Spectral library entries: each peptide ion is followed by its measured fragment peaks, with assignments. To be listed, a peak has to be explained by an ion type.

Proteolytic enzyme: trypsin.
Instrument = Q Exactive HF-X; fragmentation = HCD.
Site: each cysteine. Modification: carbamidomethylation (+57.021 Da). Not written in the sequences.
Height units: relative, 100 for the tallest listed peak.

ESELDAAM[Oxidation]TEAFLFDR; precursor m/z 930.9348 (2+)
[102.0568, 40] a1
[175.1215, 80] y1
[199.0742, 50] b2-H2O
[217.0849, 28] b2
[290.1506, 37] y2
[328.1188, 100] b3-H2O
[346.1294, 85] b3
[348.1608, 38] int EAF
[437.2206, 63] y3
[441.2039, 28] b4-H2O
[550.3057, 64] y4
[556.2318, 41] b5-H2O
[627.2648, 31] b6-H2O
[697.3759, 45] y5
[768.4153, 60] y6
[897.4602, 46] y7
[998.5073, 98] y8
[1081.5477, 61] y9-CH4SO
[1145.5444, 82] y9
[1152.5836, 58] y10-CH4SO
[1216.5812, 87] y10
[1223.6235, 35] y11-CH4SO
[1287.6230, 57] y11
[1338.6497, 43] y12-CH4SO
[1402.6531, 64] y12
Reliability: 0.99